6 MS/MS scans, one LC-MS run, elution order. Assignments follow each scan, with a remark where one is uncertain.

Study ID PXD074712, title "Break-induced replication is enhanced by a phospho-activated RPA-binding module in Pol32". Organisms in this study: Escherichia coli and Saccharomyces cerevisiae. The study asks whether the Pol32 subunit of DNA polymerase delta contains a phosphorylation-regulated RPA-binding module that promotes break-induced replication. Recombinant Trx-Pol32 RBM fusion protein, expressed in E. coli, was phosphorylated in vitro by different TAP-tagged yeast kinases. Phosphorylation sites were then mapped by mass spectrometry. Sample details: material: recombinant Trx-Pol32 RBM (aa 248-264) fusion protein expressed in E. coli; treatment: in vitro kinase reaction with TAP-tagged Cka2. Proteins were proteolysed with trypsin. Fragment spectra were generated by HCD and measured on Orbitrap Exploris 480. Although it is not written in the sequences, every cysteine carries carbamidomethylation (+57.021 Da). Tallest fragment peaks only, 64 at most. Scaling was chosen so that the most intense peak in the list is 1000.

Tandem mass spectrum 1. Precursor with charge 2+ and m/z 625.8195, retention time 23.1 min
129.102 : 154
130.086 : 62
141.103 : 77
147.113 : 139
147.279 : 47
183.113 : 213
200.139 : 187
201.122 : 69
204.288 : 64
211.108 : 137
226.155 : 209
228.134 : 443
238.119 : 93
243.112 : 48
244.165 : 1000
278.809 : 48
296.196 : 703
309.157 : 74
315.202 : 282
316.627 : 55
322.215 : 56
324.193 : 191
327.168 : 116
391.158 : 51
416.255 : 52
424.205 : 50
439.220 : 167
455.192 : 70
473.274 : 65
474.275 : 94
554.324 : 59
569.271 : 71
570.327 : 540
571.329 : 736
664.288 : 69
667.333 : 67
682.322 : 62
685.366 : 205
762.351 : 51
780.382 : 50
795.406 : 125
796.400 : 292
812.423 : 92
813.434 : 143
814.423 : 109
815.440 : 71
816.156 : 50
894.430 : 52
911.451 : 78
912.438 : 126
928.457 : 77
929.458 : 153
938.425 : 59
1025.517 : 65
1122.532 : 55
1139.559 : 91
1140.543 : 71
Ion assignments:
147.113	y1 +K
244.165	y2 +P
315.202	y3 +A
416.255	y4 +T
473.274	y5 +G
570.327	y6 +P
812.423	y8 +QN
569.271	y11++ +N(-nh3)ID
211.108	b2 +LN(-nh3)
324.193	b3 +I
439.220	b4 +D
129.102	y1-H2O
130.086	y1-NH3
226.155	y2-H2O
667.333	y7-NH3
795.406	y8-NH3
664.288	b6-NH3
183.113	a2
296.196	a3
243.112	int QN
327.168	int PGTA
455.192	int DQNP
Leading candidate: LN(-nh3)IDQNPGTAPK (0.20); LNIDQN(-nh3)PGTAPK (0.10); another sequence or form (0.70)
Localization is not certain.

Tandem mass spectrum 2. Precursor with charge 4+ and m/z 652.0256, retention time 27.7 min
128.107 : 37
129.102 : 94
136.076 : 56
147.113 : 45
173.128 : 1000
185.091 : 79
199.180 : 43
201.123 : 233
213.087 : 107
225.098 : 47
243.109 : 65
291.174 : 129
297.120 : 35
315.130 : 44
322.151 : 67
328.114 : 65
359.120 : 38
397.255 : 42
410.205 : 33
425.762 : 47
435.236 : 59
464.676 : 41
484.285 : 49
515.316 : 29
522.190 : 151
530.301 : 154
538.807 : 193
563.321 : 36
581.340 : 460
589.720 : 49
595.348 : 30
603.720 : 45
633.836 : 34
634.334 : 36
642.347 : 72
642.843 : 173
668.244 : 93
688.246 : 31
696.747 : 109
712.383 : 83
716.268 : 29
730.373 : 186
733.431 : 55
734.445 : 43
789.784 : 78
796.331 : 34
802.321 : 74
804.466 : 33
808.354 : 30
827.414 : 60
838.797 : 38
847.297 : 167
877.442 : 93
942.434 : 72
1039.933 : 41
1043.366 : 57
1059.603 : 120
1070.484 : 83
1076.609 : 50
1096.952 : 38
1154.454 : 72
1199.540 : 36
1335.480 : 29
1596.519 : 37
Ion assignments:
147.113	y1 +K
397.255	y3 +HI
484.285	y4 +S
581.340	y5 +P
291.174	y5++
712.383	y6 +M
827.414	y7 +D
942.434	y8 +D
1070.484	y10 +GA
1199.540	y11 +E
1096.952	y19++
1154.454	y20++ +D
802.321	y21+++ +P
201.123	b2 +TV
129.102	y1-H2O
563.321	y5-H2O
173.128	a2
185.091	int PS
213.087	int PD
225.098	int SH
322.151	int PSH
328.114	int PDN(deam)
359.120	int GADD
435.236	int PSHI
136.076	Imm-Y
Leading candidate: TVPDN(deam)GNYEHDYEGADDMPSHIK (0.65); TVPDNGN(deam)YEHDYEGADDMPSHIK (0.30)
Localization is not certain.

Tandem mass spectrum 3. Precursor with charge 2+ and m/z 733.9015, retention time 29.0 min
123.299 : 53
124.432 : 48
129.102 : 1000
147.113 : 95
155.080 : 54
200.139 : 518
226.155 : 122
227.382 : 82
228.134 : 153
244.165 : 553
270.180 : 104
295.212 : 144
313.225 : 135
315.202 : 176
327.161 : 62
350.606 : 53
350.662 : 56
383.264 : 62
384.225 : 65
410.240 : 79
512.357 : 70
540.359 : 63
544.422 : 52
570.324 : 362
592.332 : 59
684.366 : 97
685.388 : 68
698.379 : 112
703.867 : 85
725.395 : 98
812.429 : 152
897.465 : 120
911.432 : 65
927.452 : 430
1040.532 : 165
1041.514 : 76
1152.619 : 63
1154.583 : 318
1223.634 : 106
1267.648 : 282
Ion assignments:
147.113	y1 +K
244.165	y2 +P
315.202	y3 +A
570.324	y6 +PGT
684.366	y7 +N
812.429	y8 +Q
927.452	y9 +D
1040.532	y10 +I
1154.583	y11 +N
1267.648	y12 +L
698.379	y13++ +K
200.139	b2 +AK
313.225	b3 +L
540.359	b5 +NI
897.465	b8 +DQN
1152.619	b11 +PGT
1223.634	b12 +A
129.102	y1-H2O
226.155	y2-H2O
295.212	b3-H2O
410.240	b4-NH3
512.357	a5
725.395	parent-NH3++
155.080	int PG
228.134	int LN
Leading candidate: AKLNIDQNPGTAPK (0.99)

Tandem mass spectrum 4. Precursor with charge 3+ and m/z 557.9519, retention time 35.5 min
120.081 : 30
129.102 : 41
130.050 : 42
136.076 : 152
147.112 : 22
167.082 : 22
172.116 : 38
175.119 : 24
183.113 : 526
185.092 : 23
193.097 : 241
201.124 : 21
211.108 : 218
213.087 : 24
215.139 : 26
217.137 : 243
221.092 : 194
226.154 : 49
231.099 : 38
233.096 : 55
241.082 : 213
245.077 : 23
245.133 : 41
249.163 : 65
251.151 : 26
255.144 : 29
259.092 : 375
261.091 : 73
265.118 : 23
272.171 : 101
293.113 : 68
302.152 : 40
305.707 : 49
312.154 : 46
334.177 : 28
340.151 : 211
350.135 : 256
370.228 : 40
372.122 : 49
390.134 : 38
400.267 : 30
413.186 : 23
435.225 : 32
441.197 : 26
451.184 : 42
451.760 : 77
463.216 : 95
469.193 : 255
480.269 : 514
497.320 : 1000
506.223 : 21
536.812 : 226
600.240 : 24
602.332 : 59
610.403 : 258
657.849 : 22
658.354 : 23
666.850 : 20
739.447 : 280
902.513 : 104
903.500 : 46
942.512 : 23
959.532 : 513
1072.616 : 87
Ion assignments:
175.119	y1 +R
272.171	y2 +P
400.267	y3 +K
497.320	y4 +P
249.163	y4++
610.403	y5 +I
305.707	y5++
739.447	y6 +E
370.228	y6++
902.513	y7 +Y
451.760	y7++
959.532	y8 +G
480.269	y8++
1072.616	y9 +I
536.812	y9++
602.332	y10++ +M
666.850	y11++ +E
211.108	b2 +E(-h2o)V
340.151	b3 +E
469.193	b4 +E
600.240	b5 +M
255.144	y2-NH3
942.512	y8-NH3
657.849	y11-H2O++
193.097	b2-H2O
451.184	b4-H2O
183.113	a2
312.154	a3
441.197	a4
217.137	int MI-CO
221.092	int GY
226.154	int PK
231.099	int EE-CO
233.096	int EM-CO
241.082	int EE-H2O
245.133	int MI
259.092	int EE
261.091	int EM
265.118	int YE-CO
293.113	int YE
302.152	int MIG
334.177	int IGY
350.135	int GYE
372.122	int EEM-H2O
390.134	int EEM
463.216	int IGYE
136.076	Imm-Y
658.354	y11-H2O++ iso1
Leading candidate: E(-h2o)VEEMIGYEIPKPR (0.65); EVEE(-h2o)MIGYEIPKPR (0.15); EVE(-h2o)EMIGYEIPKPR (0.05); another sequence or form (0.15)
Localization is not certain.

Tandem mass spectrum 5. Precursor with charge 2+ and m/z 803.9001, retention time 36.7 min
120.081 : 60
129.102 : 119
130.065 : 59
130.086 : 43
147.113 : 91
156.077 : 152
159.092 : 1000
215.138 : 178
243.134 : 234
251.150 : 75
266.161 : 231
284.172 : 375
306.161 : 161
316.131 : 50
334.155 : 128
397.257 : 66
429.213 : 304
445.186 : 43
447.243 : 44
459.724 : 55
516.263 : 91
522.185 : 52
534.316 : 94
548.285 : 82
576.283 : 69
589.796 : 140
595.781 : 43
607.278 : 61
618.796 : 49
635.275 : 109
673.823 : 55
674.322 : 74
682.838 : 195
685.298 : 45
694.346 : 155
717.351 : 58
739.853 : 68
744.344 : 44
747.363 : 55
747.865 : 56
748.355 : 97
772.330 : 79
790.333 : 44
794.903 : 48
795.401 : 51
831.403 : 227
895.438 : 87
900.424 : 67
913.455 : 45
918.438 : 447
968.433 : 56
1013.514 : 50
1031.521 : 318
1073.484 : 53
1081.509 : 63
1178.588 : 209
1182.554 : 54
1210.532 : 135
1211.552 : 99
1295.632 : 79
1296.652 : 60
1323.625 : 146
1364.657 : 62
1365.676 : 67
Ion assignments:
147.113	y1 +K
284.172	y2 +H
397.257	y3 +I
534.316	y4 +H
694.346	y5 +C
831.403	y6 +H
918.438	y7 +S
459.724	y7++
1031.521	y8 +L
516.263	y8++
1178.588	y9 +F
589.796	y9++
1364.657	y10 +W
682.838	y10++
747.363	y11++ +E
243.134	b2 +LE
429.213	b3 +W
576.283	b4 +F
913.455	b7 +LSH
1073.484	b8 +C
1323.625	b10 +HI
129.102	y1-H2O
130.086	y1-NH3
266.161	y2-H2O
900.424	y7-H2O
1013.514	y8-H2O
674.322	y10-NH3++
895.438	b7-H2O
215.138	a2
548.285	a4
1295.632	a10
794.903	parent-H2O++
251.150	int HI
306.161	int WF-CO
316.131	int EW
334.155	int WF
522.185	int SHCH
120.081	Imm-F
159.092	Imm-W
747.865	y11++ iso1
795.401	parent-H2O++ iso1
Leading candidate: LEWFLSHCHIHK (0.99)

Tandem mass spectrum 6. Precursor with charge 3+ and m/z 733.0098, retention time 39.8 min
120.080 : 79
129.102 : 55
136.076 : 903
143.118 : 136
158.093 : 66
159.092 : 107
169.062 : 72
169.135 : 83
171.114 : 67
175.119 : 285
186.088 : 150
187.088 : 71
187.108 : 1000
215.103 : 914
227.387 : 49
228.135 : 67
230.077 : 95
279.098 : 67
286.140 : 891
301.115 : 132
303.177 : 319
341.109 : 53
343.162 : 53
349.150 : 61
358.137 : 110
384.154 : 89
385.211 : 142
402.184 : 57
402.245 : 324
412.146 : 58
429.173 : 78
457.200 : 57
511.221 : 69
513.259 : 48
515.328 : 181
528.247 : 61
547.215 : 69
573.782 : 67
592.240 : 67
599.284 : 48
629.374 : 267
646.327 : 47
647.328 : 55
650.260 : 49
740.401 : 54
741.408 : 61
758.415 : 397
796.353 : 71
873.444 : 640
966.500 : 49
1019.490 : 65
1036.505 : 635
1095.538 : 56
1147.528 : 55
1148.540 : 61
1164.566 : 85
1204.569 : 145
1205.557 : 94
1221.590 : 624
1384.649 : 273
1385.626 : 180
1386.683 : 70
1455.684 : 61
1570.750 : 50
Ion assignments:
175.119	y1 +R
303.177	y2 +Q
402.245	y3 +V
515.328	y4 +L
629.374	y5 +N
758.415	y6 +E
873.444	y7 +D
1036.505	y8 +Y
1164.566	y9 +Q
1221.590	y10 +G
1384.649	y11 +Y
1455.684	y12 +A
215.103	b2 +DV
286.140	b3 +A
385.211	b4 +V
513.259	b6 +GA
158.093	y1-NH3
740.401	y6-H2O
1019.490	y8-NH3
1147.528	y9-NH3
573.782	y9-H2O++
1204.569	y10-NH3
796.353	b9-NH3
187.108	a2
143.118	int VA-CO
171.114	int VA
186.088	int AN
228.135	int NL
230.077	int ND
279.098	int YD
301.115	int AND
349.150	int YGQ
358.137	int GAND
136.076	Imm-Y
1148.540	y9-NH3 iso1
Leading candidate: DVAVGANDAYGQYDENLVQR (0.99)